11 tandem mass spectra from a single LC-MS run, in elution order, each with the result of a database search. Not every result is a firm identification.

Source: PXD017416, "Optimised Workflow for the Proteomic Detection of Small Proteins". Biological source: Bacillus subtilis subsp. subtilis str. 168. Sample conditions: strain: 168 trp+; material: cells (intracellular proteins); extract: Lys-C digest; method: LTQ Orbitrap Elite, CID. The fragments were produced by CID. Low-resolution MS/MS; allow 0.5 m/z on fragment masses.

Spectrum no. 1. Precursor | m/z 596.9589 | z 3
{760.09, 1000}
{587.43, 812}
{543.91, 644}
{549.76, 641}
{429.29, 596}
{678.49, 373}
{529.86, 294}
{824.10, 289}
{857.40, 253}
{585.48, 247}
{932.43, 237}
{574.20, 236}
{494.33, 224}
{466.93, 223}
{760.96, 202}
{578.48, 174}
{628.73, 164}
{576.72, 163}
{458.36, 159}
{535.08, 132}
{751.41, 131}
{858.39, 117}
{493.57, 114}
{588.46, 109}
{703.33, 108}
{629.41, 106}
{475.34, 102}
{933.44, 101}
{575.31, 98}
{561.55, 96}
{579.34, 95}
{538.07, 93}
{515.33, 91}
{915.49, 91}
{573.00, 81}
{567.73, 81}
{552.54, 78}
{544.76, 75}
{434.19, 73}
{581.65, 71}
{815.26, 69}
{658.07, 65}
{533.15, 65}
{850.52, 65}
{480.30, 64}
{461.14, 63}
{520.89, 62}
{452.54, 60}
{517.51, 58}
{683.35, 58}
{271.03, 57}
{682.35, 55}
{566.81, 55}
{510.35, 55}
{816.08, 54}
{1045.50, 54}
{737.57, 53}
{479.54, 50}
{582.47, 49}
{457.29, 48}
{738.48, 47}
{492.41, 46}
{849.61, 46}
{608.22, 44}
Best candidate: AAQYVRQ[Deamidated]NPGEVC[Carbamidomethyl]PAK
Posterior probability: 0.55
Other possibilities: AAQYVRQN[Deamidated]PGEVC[Carbamidomethyl]PAK [0.45]
Observed mass: 1787.855 Da
Peak identities (top candidate):
271.03: b3
429.29: y8 2+
434.19: b4
457.29: y4-H2O
466.93: b8 2+
475.34: y4
515.33: b9 2+ or b5-H2O
533.15: b5
543.91: b10 2+
549.76: y14 3+
574.20: y5
575.31: y5 iso1
608.22: b11 2+
628.73: y11 2+
678.49: y12 2+
703.33: y6
760.09: y13 2+
824.10: y14 2+
857.40: y8
858.39: y8 iso1
932.43: b8
933.44: b8 iso1

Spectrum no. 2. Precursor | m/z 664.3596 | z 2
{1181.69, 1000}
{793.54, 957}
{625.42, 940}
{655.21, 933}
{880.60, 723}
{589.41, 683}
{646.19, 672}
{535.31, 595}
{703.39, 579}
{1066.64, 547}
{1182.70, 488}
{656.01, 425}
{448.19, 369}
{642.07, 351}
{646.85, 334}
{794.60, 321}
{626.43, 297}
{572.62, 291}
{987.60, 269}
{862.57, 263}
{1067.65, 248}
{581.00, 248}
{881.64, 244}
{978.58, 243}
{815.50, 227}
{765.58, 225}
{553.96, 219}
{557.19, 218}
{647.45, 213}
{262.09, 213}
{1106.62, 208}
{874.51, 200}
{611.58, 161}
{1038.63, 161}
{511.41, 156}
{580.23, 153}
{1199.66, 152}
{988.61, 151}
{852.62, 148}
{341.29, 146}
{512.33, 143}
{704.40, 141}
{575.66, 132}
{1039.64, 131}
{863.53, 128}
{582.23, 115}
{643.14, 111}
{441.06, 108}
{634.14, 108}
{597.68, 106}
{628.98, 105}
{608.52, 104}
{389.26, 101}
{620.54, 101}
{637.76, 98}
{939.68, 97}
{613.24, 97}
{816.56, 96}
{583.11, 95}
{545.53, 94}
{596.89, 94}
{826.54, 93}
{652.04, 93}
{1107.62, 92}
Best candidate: AIRIGNPASWDK
Posterior probability: 0.99
Elemental formula: C59H94N18O17 | Observed mass: 1326.705 Da | Stretches of unproven order: P7-A8
Peak identities:
262.09: y2
341.29: b3
448.19: y3
511.41: b5
535.31: y4
572.62: y10 2+
625.42: b6
626.43: b6 iso1
628.98: y11 2+
655.21: precursor-H2O 2+
703.39: y6
704.40: y6 iso1
793.54: b8
794.60: b8 iso1
862.57: b9-H2O
874.51: y8
880.60: b9
881.64: b9 iso1
987.60: y9
988.61: y9 iso1
1038.63: a10
1066.64: b10
1067.65: b10 iso1
1181.69: b11
1182.70: b11 iso1

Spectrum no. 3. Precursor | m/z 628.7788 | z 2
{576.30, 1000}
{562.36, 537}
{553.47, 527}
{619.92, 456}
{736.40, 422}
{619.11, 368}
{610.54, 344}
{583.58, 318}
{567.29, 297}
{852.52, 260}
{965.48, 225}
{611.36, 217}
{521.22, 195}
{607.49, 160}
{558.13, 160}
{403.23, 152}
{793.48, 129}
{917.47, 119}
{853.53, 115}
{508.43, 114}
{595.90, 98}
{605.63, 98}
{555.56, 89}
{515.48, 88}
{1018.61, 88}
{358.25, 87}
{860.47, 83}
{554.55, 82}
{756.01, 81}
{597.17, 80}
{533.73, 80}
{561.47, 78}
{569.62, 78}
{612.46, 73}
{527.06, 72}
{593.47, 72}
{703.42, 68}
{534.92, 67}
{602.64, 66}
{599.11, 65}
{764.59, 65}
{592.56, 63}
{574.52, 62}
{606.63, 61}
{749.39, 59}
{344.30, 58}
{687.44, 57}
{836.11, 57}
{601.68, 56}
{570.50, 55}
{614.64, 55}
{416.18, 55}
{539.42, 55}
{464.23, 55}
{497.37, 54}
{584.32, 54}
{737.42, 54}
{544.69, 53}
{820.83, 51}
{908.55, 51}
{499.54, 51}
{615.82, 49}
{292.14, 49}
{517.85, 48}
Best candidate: STYRVEGN[Deamidated]GWS
Posterior probability: 0.98
Elemental formula: C54H77N15O20 | Observed mass: 1255.543 Da | Stretches of unproven order: S1-R4, W10-S11
Peak identities:
292.14: y2
464.23: y4
508.43: b4
521.22: y5
576.30: b10 2+ or y10-H2O 2+
607.49: b5
619.92: precursor-H2O 2+
736.40: b6
737.42: b6 iso1
749.39: y7
793.48: b7
908.55: b8
965.48: b9

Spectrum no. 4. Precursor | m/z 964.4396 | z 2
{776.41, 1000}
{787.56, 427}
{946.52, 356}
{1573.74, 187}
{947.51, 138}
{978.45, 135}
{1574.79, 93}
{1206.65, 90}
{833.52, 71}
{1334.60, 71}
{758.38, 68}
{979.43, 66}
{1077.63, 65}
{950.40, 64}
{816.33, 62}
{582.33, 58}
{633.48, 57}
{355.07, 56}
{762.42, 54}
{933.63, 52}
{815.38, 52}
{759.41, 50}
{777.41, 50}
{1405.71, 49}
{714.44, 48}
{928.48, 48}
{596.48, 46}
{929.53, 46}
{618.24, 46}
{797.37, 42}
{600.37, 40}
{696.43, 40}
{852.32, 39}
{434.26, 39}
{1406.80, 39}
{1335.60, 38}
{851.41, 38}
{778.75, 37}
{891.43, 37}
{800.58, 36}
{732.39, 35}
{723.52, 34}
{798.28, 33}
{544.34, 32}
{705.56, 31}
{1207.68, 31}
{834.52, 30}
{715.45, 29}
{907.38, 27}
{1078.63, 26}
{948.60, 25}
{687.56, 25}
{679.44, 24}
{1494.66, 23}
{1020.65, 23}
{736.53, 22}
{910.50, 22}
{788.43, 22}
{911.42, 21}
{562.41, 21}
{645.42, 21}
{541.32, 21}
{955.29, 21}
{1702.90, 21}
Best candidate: [Delta:H(2)C(2)]-QAEPAAQEVSEEAQSEAK
Posterior probability: 0.85
Other possibilities: something unlisted [0.15]
Observed mass: 1926.865 Da | Stretches of unproven order: Q1-A2, P4-A5, S15-K18
Peak identities:
355.07: b3
544.34: y5-H2O
562.41: y5
633.48: y6
762.42: y7
787.56: y15 2+
833.52: b8-H2O
851.41: b8
891.43: y8
950.40: b9
978.45: y9
979.43: y9 iso1
1077.63: y10
1078.63: y10 iso1
1206.65: y11
1207.68: y11 iso1
1334.60: y12
1335.60: y12 iso1
1405.71: y13
1406.80: y13 iso1
1494.66: b14
1573.74: y15
1574.79: y15 iso1
1702.90: y16

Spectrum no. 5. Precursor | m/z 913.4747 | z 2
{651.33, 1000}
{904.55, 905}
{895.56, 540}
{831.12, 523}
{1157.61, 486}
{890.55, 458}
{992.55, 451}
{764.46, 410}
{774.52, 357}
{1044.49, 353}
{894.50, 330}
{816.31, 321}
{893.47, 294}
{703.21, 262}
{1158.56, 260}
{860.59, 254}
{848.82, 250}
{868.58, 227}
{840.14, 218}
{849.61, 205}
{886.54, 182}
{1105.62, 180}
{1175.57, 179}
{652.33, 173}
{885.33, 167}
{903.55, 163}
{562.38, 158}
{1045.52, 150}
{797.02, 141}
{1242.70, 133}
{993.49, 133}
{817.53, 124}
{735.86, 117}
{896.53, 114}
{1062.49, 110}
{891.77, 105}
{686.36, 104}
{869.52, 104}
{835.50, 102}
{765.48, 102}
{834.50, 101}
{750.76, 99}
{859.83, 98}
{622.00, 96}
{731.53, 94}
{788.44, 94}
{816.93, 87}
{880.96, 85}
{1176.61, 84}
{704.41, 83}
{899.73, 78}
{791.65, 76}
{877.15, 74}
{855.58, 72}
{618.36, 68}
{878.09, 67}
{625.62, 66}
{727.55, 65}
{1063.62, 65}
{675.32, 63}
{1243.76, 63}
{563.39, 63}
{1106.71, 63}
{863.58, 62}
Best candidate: EPVEEHIVELPHRIE
Posterior probability: 0.99
Elemental formula: C81H128N22O26 | Observed mass: 1824.935 Da | Stretches of unproven order: E1-E4, P11-E15
Peak identities:
622.00: y10 2+
651.33: y5
652.33: y5 iso1
686.36: y11 2+
703.21: b6-H2O
764.46: y6
765.48: y6 iso1
834.50: b7
893.47: y7
904.55: precursor-H2O 2+
992.55: y8
993.49: y8 iso1
1044.49: b9-H2O
1045.52: b9-H2O iso1
1062.49: b9
1063.62: b9 iso1
1105.62: y9
1106.71: y9 iso1
1157.61: b10-H2O
1158.56: b10-H2O iso1
1175.57: b10
1176.61: b10 iso1
1242.70: y10
1243.76: y10 iso1

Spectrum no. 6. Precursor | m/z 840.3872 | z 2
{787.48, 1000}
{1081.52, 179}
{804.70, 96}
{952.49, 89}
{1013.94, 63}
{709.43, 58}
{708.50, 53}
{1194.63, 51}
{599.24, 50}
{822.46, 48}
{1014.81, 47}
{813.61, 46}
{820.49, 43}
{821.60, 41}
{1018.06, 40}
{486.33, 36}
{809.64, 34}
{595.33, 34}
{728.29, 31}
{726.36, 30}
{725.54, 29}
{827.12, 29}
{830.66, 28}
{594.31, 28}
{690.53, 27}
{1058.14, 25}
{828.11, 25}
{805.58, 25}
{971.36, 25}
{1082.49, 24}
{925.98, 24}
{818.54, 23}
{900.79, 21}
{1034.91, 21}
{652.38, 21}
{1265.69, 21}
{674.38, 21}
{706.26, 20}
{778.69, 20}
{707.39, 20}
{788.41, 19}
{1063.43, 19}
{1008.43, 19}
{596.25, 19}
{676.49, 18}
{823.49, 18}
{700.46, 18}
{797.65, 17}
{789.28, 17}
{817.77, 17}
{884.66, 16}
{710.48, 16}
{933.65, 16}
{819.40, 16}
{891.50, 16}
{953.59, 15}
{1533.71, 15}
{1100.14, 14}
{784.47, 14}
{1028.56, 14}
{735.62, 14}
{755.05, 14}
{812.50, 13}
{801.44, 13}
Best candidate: DIADAIEDQGYD[Carbamidomethyl]VAK
Posterior probability: 0.70
Other possibilities: something unlisted [0.30]
Observed mass: 1678.760 Da
Peak identities:
486.33: b5
599.24: b6
652.38: y5
709.43: y6
726.36: y13 2+
728.29: b7
820.49: y7-NH3
952.49: y8
971.36: b9
1081.52: y9
1082.49: y9 iso1
1194.63: y10
1265.69: y11
1533.71: b14

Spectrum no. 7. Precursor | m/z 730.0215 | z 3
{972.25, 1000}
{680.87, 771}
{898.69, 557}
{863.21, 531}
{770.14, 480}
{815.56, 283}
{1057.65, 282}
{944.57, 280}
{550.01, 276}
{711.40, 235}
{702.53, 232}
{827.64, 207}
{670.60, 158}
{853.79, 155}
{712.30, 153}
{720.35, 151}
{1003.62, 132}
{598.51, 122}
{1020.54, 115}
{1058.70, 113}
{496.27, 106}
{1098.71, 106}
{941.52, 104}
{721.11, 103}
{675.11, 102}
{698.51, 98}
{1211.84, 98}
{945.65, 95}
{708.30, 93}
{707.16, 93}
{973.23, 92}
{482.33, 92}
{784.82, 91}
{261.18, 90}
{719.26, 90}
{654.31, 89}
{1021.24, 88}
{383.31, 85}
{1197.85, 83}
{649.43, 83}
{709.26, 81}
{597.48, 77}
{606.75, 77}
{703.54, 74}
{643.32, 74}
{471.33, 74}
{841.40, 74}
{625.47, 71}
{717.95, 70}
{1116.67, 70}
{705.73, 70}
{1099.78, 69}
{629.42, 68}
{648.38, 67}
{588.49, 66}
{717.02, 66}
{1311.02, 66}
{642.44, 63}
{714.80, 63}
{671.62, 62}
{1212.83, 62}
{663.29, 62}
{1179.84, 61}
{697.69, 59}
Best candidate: FPFAAN[Deamidated]GRALSLNETDGFMK selected as M+1
Posterior probability: 0.90
Elemental formula: C98H147N25O30S | Observed mass: 2187.043 Da (M+1 peak) | Stretches of unproven order: G7-R8, A9-L12, N13-E14, G17-M19
Peak identities:
261.18: y2-NH3
471.33: y8 2+
482.33: y4
597.48: y5
648.38: y18 3+
649.43: b6
654.31: y12-H2O 2+
663.29: y12 2+
680.87: b13 2+ or y19 3+
698.51: y6
770.14: y14 2+
827.64: y15 2+
853.79: b16 2+ or y16-H2O 2+
863.21: y16 2+
898.69: y17 2+
941.52: y8
972.25: y18 2+
1020.54: y19 2+
1021.24: b19 2+

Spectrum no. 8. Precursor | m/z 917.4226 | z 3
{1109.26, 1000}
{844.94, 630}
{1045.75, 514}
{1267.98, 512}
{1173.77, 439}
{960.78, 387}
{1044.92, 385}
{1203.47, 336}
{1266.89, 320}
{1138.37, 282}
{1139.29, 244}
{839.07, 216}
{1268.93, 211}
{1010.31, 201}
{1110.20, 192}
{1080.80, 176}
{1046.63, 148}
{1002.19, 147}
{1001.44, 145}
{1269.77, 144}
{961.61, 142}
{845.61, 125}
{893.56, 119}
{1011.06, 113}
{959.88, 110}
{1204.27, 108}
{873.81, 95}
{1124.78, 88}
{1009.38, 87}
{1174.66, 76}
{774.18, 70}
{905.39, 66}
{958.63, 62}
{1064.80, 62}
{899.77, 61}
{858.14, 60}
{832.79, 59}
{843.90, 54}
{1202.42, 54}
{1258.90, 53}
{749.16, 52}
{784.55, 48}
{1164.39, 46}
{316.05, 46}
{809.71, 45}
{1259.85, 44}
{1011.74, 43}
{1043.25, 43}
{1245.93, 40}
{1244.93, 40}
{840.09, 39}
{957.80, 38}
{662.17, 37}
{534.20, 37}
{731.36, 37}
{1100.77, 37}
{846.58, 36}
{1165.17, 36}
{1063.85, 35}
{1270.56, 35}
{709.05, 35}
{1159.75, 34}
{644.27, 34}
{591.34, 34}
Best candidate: SMWEGASSEAFADQYEQ[Deamidated]LKPSFIK
Posterior probability: 0.75
Other possibilities: SMWEGASSEAFADQ[Deamidated]YEQLKPSFIK [0.20]
Observed mass: 2749.246 Da
Peak identities (top candidate):
534.20: b4
644.27: b6-H2O
662.17: b6
731.36: b7-H2O
784.55: y13 2+
844.94: y22 3+
858.14: y14 2+
893.56: y15 2+
959.88: b17 2+
1001.44: y17 2+
1044.92: y18 2+
1080.80: y19 2+ or b19 2+
1109.26: y20 2+
1173.77: y21 2+
1266.89: y22 2+

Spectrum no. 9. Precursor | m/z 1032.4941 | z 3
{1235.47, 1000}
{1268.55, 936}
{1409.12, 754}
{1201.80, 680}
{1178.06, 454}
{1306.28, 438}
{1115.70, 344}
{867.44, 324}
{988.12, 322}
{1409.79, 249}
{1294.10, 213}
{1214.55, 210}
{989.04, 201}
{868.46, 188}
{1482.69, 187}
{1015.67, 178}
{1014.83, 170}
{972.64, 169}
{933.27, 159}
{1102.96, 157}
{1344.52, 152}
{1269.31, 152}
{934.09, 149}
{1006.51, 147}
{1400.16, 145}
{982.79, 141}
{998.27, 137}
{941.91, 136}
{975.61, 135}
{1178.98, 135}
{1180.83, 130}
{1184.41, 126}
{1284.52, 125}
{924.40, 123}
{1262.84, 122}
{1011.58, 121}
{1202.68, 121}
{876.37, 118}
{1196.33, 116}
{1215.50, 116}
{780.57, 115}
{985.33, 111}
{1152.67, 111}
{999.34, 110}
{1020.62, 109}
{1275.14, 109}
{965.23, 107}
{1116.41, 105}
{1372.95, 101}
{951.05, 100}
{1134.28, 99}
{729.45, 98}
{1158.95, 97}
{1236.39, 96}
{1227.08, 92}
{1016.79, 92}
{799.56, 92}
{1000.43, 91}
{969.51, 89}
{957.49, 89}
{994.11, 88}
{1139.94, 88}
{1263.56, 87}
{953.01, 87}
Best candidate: ATDLQSIQDEISALTDEIDGISNRTEFN
Posterior probability: 0.65
Other possibilities: something unlisted [0.35]
Observed mass: 3094.460 Da
Peak identities:
729.45: b7
780.57: y6
867.44: y7
868.46: y7 iso1
972.64: b18 2+ or b9
998.27: y18 2+
1152.67: y10
1184.41: y21 2+
1214.55: b11
1215.50: b11 iso1
1409.12: b26 2+

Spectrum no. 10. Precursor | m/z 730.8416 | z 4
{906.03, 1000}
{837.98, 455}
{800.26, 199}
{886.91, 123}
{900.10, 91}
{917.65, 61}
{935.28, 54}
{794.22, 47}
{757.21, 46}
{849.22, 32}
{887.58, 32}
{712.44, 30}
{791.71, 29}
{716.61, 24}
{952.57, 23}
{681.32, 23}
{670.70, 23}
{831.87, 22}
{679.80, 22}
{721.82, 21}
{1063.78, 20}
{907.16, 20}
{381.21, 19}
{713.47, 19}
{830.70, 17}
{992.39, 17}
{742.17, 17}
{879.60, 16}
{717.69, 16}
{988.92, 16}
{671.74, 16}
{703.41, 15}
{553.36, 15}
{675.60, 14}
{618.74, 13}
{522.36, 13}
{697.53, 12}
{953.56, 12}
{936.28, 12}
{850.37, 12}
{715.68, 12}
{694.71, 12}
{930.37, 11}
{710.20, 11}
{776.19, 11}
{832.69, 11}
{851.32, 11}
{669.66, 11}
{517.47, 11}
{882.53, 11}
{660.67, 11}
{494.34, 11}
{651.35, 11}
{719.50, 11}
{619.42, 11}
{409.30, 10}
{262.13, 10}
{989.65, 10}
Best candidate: GFGFIEREN[Deamidated]GDDVFVHFSAIQSDGFK selected as M+1
Posterior probability: 0.75
Other possibilities: GFGFIER[Deamidated]EN[Deamidated]GDDVFVHFSAIQSDGFK [0.10]; something unlisted [0.15]
Observed mass: 2919.337 Da (M+1 peak)
Peak identities (top candidate):
681.32: y6
757.21: y20 3+
791.71: y14 2+
800.26: y21 3+
837.98: y22 3+
849.22: y15 2+
886.91: y23 3+
900.10: y24-H2O 3+ or y24-NH3 3+
906.03: y24 3+
952.57: y9
953.56: y9 iso1
1063.78: b19 2+

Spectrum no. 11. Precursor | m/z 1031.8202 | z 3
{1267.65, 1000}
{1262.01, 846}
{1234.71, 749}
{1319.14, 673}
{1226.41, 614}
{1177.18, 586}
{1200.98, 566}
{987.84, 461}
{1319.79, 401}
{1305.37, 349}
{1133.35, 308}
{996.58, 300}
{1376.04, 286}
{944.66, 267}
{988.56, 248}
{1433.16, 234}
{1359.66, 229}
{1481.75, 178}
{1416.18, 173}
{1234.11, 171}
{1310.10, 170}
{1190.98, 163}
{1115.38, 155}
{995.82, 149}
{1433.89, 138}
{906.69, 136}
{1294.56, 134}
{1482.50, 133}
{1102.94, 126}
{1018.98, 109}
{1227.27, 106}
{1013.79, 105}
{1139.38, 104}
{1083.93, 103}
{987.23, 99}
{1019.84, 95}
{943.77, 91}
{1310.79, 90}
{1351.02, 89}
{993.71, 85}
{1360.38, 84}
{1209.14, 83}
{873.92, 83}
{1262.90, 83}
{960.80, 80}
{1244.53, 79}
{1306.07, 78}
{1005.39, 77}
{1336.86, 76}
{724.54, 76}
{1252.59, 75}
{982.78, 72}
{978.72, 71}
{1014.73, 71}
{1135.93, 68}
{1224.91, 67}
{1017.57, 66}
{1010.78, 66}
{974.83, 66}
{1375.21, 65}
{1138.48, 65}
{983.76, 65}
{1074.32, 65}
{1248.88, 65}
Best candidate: MPDLN[Deamidated]AADVEAAMRMVEGTARSMGIVIED
Posterior probability: 0.30
Other possibilities: something unlisted [0.70]
Observed mass: 3092.439 Da
Peak identities:
944.66: b27 3+
987.84: b28 3+
1018.98: y19 2+
1083.93: y20 2+
1133.35: y21 2+
1190.98: y22 2+
1224.91: b23 2+
1226.41: y23 2+
1244.53: b24-H2O 2+
1252.59: y24-H2O 2+
1262.01: y24 2+
1310.10: b25 2+ or y25-H2O 2+
1319.14: y25 2+
1359.66: b26 2+ or y13-H2O
1376.04: y26 2+
1416.18: b27 2+
1433.16: y27 2+
1481.75: y28 2+